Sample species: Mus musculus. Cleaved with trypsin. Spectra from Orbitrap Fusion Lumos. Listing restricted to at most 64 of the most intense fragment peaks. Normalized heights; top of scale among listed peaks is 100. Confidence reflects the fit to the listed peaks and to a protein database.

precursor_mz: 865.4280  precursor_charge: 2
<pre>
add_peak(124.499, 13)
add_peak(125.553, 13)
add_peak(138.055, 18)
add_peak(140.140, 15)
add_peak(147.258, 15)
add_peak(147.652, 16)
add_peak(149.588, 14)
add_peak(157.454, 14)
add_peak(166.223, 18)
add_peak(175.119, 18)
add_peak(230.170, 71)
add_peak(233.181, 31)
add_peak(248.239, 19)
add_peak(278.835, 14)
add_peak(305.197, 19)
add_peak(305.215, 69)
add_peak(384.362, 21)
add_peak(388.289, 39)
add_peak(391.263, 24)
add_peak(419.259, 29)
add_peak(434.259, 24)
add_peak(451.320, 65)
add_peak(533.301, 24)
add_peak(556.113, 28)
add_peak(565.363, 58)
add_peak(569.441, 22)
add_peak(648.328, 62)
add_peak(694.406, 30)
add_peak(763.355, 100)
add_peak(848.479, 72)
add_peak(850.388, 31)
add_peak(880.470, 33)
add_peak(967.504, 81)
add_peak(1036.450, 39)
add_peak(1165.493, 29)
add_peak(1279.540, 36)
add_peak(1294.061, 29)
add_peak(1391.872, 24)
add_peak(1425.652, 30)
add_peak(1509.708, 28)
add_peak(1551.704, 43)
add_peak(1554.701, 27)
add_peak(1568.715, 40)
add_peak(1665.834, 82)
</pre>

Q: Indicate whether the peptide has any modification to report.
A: Yes. Modification entry: a TMTpro tag on the N-terminus and a TMTpro tag on K10.

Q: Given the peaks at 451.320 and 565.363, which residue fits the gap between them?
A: That is a gap of 114.043, so it matches asparagine (N) (residue mass 114.043).

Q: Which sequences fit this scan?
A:
* (+304.21)-NNDDSGEENK(+304.21) (99%)

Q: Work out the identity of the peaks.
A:
305.215  whole tag
391.263  a1
419.259  b1
451.320  y1
533.301  b2
565.363  y2
648.328  b3
694.406  y3
763.355  b4
850.388  b5
880.470  y5
967.504  y6
1036.450  b7
1165.493  b8
1279.540  b9

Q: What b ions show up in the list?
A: b1, b2, b3, b4, b5, b7, b8 and b9.

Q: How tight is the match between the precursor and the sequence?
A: Theoretical m/z = 865.4279, thus error = +0.2 ppm.

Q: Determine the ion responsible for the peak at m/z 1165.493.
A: The identity of the m/z 1165.493 peak is b8: the first 8 residues (NNDDSGEE), charge 1+.